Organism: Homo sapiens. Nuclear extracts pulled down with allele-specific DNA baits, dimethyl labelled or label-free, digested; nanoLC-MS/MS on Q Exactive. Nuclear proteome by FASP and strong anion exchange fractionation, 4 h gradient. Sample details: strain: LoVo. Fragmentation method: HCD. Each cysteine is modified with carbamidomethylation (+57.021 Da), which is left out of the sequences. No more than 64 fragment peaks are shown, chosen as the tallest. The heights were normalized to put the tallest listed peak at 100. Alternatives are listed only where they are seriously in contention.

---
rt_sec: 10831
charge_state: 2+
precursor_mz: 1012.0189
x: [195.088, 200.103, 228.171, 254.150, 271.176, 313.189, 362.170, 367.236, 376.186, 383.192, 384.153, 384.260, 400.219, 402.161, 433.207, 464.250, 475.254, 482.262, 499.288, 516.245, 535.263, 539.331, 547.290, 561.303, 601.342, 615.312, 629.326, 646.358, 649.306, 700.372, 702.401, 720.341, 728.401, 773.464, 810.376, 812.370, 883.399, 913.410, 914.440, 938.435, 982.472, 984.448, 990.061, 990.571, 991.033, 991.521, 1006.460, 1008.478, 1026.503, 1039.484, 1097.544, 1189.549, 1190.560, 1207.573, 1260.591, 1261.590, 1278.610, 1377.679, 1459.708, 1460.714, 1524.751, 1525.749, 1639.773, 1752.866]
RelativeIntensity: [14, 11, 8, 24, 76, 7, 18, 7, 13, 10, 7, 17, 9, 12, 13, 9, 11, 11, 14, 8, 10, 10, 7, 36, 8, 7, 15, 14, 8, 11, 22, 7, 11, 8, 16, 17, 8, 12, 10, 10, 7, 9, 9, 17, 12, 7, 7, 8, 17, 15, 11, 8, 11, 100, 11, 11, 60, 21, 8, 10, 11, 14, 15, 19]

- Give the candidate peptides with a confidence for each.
  [+43.0058]-VKLDFVAPATGAHNYTLY
Match confidence: strong

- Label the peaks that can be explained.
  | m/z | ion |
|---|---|
| 810.376 | y6 |
| 938.435 | y8 |
| 1039.484 | y9 |
| 1207.573 | y11 |
| 1278.610 | y12 |
| 1377.679 | y13 |
| 1524.751 | y14 |
| 1639.773 | y15 |
| 1752.866 | y16 |
| 271.176 | b2 |
| 384.260 | b3 |
| 499.288 | b4 |
| 646.358 | b5 |
| 1260.591 | y12-18 |
| 1261.590 | y12-17 |
| 254.150 | b2-17 |
| 367.236 | b3-17 |
| 482.262 | b4-17 |
| 629.326 | b5-17 |
| 728.401 | b6-17 |
| 362.170 | internal DFV |
| 376.186 | internal LDF |
| 433.207 | internal DFVA |
| 475.254 | internal LDFV |
| 535.263 | internal PATGAH |
| 1525.749 | y14 M+1 |

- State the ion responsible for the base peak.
  Ion: y11. m/z: 1207.573. Corresponds to the last 11 residues (PATGAHNYTLY), charge 1+.

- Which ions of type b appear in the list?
  b2, b3, b4 and b5.